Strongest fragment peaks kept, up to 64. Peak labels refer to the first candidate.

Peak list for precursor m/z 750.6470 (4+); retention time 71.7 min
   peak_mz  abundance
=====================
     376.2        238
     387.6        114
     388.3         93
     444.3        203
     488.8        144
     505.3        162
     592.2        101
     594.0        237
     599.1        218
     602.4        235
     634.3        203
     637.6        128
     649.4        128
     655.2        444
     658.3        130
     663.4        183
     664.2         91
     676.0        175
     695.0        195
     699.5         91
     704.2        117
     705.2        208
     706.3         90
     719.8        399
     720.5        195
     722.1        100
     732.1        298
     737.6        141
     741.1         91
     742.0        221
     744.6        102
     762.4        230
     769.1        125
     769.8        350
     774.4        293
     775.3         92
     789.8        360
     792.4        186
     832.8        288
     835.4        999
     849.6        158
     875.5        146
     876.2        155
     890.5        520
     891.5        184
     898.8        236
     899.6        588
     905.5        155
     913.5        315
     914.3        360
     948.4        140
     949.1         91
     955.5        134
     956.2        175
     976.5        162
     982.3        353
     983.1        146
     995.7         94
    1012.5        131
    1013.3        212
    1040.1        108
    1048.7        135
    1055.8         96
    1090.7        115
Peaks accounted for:
376.2 y1 +K(+229.16)
505.3 y2 +E
634.3 y3 +E
762.4 y4 +Q
890.5 y5 +Q
719.8 y9²⁺
769.8 y10²⁺ +V
835.4 y11²⁺ +M
898.8 y12²⁺ +Q
955.5 y13²⁺ +L
1012.5 y14²⁺ +N
792.4 b5
905.5 b6 +L
976.5 b7 +A
732.1 b11²⁺
913.5 b14²⁺ +VLE(+21.98)
982.3 b15²⁺ +H
1055.8 b16²⁺ +F
891.5 y5 M+1
Proposed peptide: (+229.16)-QYALSLANLQMVLEHFQQEEK(+229.16) with a sodium ion in place of a proton (+21.982 Da); the site is not settled (prob. 0.90)
Protein: Thyroid receptor-interacting protein 11 (TRIP11, Q15643)
Taxon: Homo sapiens

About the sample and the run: The analysed material came from Homo sapiens. Conditions of this sample: material: cell line lysate. The proteins underwent trypsin digestion. For these measurements the instrument was Orbitrap Fusion and fragmentation was done by CID. The fragment scans are low resolution (about ±0.5 m/z).